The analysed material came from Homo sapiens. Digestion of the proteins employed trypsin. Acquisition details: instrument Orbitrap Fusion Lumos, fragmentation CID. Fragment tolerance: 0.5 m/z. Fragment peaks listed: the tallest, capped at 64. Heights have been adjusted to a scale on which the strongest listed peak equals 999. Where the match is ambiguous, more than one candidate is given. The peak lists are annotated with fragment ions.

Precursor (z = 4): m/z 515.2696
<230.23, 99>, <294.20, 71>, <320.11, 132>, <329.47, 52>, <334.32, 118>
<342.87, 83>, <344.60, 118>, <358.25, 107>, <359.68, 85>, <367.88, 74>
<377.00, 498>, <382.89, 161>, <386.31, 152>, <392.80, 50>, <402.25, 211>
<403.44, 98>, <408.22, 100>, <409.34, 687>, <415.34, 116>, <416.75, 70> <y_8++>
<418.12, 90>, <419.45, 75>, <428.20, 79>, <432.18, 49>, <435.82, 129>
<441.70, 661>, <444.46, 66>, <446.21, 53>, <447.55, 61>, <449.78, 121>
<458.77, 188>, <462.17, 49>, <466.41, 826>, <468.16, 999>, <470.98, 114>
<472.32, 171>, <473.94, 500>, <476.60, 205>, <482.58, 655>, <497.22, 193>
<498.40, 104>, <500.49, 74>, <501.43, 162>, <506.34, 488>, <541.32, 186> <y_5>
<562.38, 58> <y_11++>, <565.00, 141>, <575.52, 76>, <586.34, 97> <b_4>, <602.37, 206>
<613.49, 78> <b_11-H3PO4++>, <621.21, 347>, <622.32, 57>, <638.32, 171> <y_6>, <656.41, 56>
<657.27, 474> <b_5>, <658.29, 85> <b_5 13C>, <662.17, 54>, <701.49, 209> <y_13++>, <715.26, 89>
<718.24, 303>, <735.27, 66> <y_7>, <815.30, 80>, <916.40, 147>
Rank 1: [TMT6plex]-SAPTAPT[Phospho]PPPPPPPATPR - 0.85
Share of listed intensity explained: 12%
Bond coverage: 7 of 17
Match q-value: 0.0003
Residues whose order the peaks leave open: S1-T4, P6-T7, P14-R18